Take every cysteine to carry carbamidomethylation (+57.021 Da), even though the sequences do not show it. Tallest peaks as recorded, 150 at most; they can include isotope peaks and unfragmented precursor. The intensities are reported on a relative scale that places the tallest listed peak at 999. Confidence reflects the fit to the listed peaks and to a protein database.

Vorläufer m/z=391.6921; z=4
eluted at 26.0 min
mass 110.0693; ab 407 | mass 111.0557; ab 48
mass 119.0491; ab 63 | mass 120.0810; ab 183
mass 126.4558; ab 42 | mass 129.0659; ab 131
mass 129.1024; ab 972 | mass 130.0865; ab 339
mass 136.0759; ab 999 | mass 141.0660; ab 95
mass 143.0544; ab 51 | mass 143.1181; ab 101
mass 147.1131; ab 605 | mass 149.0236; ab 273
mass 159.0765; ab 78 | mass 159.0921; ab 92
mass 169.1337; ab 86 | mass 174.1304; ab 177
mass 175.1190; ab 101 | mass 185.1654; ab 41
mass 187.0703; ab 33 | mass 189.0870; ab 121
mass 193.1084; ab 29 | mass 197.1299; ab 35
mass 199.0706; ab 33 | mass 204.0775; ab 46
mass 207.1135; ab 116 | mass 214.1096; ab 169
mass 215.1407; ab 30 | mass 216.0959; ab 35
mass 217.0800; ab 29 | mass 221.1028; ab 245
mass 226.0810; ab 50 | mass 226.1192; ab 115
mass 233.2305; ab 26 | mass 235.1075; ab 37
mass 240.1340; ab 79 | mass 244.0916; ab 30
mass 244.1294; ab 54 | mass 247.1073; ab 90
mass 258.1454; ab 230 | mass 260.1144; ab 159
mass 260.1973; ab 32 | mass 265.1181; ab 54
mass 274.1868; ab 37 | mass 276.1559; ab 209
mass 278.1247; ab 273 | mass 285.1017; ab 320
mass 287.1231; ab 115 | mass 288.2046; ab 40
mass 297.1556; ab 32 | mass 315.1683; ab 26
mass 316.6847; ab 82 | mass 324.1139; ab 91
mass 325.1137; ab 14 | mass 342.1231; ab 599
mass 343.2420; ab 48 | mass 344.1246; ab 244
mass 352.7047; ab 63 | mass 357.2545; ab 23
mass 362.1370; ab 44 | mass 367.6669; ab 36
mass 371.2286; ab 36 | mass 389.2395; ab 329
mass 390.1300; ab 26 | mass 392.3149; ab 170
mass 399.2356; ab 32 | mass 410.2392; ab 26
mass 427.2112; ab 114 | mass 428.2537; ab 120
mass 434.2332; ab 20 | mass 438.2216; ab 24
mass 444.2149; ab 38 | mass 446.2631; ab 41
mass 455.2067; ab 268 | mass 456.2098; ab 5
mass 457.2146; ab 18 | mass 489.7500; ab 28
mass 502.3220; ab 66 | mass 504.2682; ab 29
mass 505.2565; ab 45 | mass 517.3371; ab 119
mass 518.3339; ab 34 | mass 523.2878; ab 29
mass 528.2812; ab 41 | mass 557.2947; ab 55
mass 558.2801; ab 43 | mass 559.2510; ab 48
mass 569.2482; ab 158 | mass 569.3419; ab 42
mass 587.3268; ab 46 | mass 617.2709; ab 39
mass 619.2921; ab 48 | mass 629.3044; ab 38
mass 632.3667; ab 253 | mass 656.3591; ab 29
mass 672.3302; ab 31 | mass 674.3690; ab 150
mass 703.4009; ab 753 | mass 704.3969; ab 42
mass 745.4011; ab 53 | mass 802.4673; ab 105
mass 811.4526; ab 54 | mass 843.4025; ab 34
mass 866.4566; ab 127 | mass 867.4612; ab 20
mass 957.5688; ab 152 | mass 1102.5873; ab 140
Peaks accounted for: y1 +K 147.11; y2 +E 276.16; y3 +I 389.24; y4 +K 517.34; y5 +D 632.37; y5^2 316.68; y6 +A 703.40; y7 +Y 866.46; b2 +HM(ox) 285.10; b2^2 143.05; b3 +G 342.12; b4 +L 455.21; b5 +N 569.25; y1-H2O 129.10; y1-NH3 130.09; y2-H2O 258.15; y3-H2O 371.23; b2-CH4SO 221.10; b3-CH4SO 278.12; b3-H2O 324.11; a4 427.21; internal AD-CO 159.08; internal AD 187.07; internal YA-CO 207.11; internal NE-CO 216.10; internal NE-H2O 226.08; internal YA 235.11; internal NE 244.09; internal DK 244.13; internal ADK 315.17; internal ADKI 428.25; imm H 110.07; imm Y 136.08; b3-H2O+i 325.11; b4+i 456.21; y7+i 867.46
Proposed peptide: HM(ox)GLNEYADKIEK
Match probability: 99%
Modifications: oxidation on M2 | Molecular formula: C67H106N18O23S | Mass error: -0.4 ppm | Backbone bonds with an ion: 11 of 12 | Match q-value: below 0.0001 | Protein's organism: Sordaria macrospora

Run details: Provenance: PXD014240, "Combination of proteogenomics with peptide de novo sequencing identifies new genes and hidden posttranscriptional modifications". This one is from Sordaria macrospora. The sample: strain: R19027 (wild type); genotype: wild type; genome: PRJNA391581; material: mycelium; time: 7 days; medium: BMM liquid medium; method: trypsin digestion, pH 8. The digesting enzyme was trypsin.